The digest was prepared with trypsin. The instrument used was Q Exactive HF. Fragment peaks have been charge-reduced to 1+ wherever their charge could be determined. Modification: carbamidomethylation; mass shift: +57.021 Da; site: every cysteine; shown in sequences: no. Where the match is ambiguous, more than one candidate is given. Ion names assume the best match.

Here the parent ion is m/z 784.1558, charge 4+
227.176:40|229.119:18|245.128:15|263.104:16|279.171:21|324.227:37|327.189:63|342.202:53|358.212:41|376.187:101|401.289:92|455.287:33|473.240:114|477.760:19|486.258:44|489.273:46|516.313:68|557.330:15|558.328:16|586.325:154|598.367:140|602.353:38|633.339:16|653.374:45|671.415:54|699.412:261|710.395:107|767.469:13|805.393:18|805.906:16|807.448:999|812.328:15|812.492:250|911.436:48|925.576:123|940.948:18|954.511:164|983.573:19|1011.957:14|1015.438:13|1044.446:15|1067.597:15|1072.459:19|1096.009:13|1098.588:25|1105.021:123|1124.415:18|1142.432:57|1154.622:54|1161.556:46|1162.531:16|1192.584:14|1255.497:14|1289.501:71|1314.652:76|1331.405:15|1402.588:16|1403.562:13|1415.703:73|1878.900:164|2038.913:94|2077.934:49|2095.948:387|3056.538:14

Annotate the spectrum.
y3	401.29
y4	516.31
y5	653.37
y5(2+)	327.19
y6	710.40
y7	807.45
y8	954.51
y8(2+)	477.76
y9	1067.60
y10	1154.62
y11	1314.65
y12	1415.70
y14(2+)	805.39
y16(2+)	911.44
y17	1878.90
y18	2038.91
y19	2095.95
y20(2+)	1105.02
y21(2+)	1161.56
b3	324.23
b5	586.33
b6	699.41
b7	812.49
b8	925.58
y19-18	2077.93
y20-18(2+)	1096.01
a5	558.33
a6	671.42
internal LL	227.18
internal DL	229.12
internal FP	245.13
internal FD	263.10
internal DLL	342.20
internal PIF	358.21
internal IFD	376.19
internal DLLL	455.29
internal PIFD	473.24
internal IFDL	489.27

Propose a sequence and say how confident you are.
* LPIFDLLLLGCGPDGHTCSLFPGHDLLR [firm, 99%]

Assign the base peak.
The ion observed at m/z 807.448 is y7. It represents the last 7 residues (PGHDLLR), charge 1+.

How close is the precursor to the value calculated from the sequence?
A theoretical m/z of 784.1545 puts the error at +1.7 ppm.